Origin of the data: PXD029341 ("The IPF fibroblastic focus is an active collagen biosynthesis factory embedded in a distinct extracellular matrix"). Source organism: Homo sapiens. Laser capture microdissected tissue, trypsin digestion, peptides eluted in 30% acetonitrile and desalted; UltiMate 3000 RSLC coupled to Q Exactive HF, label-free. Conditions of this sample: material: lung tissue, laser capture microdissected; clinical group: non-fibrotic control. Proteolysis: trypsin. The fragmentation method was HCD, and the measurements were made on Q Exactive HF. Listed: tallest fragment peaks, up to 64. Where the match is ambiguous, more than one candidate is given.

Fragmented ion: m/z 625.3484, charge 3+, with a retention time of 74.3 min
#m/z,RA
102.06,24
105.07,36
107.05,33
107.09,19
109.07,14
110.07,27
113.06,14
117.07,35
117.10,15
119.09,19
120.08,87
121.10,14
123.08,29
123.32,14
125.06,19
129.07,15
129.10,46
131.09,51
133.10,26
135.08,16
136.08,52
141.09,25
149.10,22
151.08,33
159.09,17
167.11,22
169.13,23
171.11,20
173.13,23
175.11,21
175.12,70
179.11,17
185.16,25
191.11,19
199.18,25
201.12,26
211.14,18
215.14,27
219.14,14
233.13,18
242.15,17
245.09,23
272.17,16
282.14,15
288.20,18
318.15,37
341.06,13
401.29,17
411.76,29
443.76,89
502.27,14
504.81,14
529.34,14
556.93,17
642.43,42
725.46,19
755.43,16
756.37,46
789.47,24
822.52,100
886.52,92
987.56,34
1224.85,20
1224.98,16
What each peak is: 175.12 y1, 288.20 y2, 401.29 y3, 529.34 y4, 642.43 y5, 789.47 y6, 886.52 y7, 443.76 y7++, 987.56 y8, 171.11 b2, 318.15 b3, 502.27 b5, 725.46 y6-CH4SO, 822.52 y7-CH4SO, 411.76 y7-CH4SO++, 756.37 b9-H2O, 242.15 int(IAG)
Top candidate: LGM(+15.99)IAGGTGITPM(+15.99)LQLIR, probability 0.99
Modified residues: oxidation on M3 and oxidation on M13
Formula: C81H144N22O24S2
Theoretical neutral mass: 1873.0165 Da
Precursor mass error: +3.6 ppm
Explained intensity: 38%
Backbone bonds with an ion: 11 of 17
Observed mass: 1873.023 Da
Order not fixed by the main ion series: L1-G2, I4-A5, G6-I10